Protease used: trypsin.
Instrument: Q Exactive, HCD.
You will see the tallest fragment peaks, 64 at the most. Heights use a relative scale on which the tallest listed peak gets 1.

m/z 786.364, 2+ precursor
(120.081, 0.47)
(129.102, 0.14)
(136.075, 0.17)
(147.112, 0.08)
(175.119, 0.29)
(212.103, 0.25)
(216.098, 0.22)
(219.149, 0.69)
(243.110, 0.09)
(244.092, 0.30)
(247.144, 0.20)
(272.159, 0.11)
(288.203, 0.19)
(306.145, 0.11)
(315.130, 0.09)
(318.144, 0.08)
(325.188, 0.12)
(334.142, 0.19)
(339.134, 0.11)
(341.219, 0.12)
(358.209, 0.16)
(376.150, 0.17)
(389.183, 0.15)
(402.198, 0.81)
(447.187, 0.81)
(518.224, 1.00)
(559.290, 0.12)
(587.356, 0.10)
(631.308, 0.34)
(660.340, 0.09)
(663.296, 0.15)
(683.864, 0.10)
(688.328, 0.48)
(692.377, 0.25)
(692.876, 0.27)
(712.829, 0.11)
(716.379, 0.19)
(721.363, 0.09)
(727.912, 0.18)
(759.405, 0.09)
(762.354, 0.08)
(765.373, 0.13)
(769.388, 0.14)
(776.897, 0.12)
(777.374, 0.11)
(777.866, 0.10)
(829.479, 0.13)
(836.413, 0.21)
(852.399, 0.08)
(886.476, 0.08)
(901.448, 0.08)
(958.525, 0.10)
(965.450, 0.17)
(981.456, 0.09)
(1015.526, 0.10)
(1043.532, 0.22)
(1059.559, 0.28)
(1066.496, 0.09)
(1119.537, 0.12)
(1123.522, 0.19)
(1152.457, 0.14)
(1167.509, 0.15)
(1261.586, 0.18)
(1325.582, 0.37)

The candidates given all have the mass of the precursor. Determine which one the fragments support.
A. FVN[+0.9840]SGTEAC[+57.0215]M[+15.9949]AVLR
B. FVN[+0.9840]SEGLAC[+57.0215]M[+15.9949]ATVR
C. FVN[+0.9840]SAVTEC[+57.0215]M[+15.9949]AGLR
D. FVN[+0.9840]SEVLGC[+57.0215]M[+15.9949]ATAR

(A)

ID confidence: 0.98
Identified fragments: 219.149 a2; 120.081 imm F; 1325.582 y12; 175.119 y1; 836.413 y7; 247.144 b2; 1123.522 y10; 288.203 y2; 1261.586 y12-CH4SO; 965.450 y8; 663.296 y12++; 765.373 y6; 712.829 y13++; 1066.496 y9